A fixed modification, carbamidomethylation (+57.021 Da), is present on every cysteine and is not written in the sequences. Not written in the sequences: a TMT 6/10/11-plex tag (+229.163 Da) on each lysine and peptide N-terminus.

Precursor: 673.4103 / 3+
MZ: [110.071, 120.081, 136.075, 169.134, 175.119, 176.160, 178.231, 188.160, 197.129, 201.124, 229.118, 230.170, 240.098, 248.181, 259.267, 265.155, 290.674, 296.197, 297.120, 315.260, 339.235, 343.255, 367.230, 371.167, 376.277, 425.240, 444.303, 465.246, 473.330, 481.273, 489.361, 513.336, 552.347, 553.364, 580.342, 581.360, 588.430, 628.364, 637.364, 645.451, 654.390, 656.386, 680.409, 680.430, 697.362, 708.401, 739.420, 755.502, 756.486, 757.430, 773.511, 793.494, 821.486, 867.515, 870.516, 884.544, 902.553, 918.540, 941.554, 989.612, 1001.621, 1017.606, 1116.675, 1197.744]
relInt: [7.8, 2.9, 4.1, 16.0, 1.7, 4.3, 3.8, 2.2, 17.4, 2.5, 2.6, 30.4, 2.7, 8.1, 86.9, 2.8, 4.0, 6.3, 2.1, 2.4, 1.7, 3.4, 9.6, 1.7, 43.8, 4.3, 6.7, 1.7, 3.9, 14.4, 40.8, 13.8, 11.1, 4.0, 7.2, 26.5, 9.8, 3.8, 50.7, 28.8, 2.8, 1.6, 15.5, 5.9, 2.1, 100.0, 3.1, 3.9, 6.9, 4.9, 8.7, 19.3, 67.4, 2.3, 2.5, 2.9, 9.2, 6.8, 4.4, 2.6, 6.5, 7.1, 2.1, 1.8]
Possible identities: {"HNVGAIPVVEQGVLK": 0.99}
PTMs: only the fixed ones | Calculated monoisotopic mass: 2017.2090 Da | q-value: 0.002 | Protein: CBS domain-containing protein YhcV (yhcV, P54606) | Observed mass: 2017.209 Da | Peptide ends: one end was not made by the enzyme | Order taken from the database: none
Identified fragments:
ion	m/z
y1	376.277
y2	489.361
y3	588.430
y4	645.451
y5	773.511
y6	902.553
y7	1001.621
y9	1197.744
b1	367.230
b2	481.273
b3	580.342
b3++	290.674
b4	637.364
b5	708.401
b6	821.486
b7	918.540
b8	1017.606
b9	1116.675
y5-NH3	756.486
y6-H2O	884.544
a1	339.235
a3	552.347
a5	680.409
a6	793.494
a8	989.612
PV-CO internal	169.134
PV internal	197.129
VE-CO internal	201.124
VE internal	229.118
PVV internal	296.197
PVVE internal	425.240
imm(H)	110.071
cleaved tag	230.170

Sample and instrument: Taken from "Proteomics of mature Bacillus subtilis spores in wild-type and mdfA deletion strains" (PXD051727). The material is from Bacillus subtilis PY79. Recorded for this sample: strain: PY79; material: mature spores; extract: high pH reversed-phase peptide fraction; fraction: 5. Protein digestion was performed with trypsin. Note that the instrument was Orbitrap Fusion.